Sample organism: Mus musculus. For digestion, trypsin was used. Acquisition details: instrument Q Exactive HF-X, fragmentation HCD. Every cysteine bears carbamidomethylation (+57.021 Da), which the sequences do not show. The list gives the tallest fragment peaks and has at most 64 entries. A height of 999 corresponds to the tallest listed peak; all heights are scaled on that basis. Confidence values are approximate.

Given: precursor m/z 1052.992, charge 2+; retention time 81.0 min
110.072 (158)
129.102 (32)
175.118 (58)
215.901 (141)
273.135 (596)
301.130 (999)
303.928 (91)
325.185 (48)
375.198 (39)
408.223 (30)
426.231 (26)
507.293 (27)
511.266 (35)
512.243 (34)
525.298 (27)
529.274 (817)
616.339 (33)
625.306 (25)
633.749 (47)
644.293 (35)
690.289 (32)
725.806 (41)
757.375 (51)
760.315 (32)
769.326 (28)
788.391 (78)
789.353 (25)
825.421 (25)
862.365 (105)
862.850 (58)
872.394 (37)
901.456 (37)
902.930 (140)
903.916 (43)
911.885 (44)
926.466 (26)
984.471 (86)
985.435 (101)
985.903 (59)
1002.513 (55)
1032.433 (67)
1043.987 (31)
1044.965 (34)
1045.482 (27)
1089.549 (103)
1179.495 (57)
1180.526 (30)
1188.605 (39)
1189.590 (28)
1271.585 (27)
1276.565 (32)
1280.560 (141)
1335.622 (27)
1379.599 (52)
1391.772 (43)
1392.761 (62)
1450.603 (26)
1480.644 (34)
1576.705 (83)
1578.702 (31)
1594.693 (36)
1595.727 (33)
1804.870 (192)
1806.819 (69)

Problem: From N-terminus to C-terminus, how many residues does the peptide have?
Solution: 17 amino acid residues.

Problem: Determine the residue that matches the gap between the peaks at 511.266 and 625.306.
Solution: The residue matching the gap of 114.040 is asparagine (N), residue mass 114.043.

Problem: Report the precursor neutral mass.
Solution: Take the m/z, subtract 1.00728, multiply what remains by 2, and you get 2103.969 Da.

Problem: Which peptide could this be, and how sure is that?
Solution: HYPLNTVTFCDLDPQER [99%]

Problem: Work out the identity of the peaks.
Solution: 175.118: y1 | 529.274: y4 | 644.293: y5 | 757.375: y6 | 872.394: y7 | 1032.433: y8 | 1179.495: y9 | 1280.560: y10 | 1379.599: y11 | 1480.644: y12 | 1594.693: y13 | 1804.870: y15 | 902.930: y15++ | 984.471: y16++ | 301.130: b2 | 511.266: b4 | 625.306: b5 | 825.421: b7 | 926.466: b8 | 1576.705: b13 | 512.243: y4-NH3 | 789.353: y13-NH3++ | 273.135: a2 | 1043.987: p-H2O++ | 325.185: internal PLN | 426.231: internal PLNT | 525.298: internal PLNTV | 110.072: imm. H
Apparently also in the isolation window: CNVSSLHTSHCLASGEVMVSTLGDLQGNGK [z=3] - 375.198: y4 | 616.339: y6 | 788.391: y8 | 1002.513: y10 | 1089.549: y11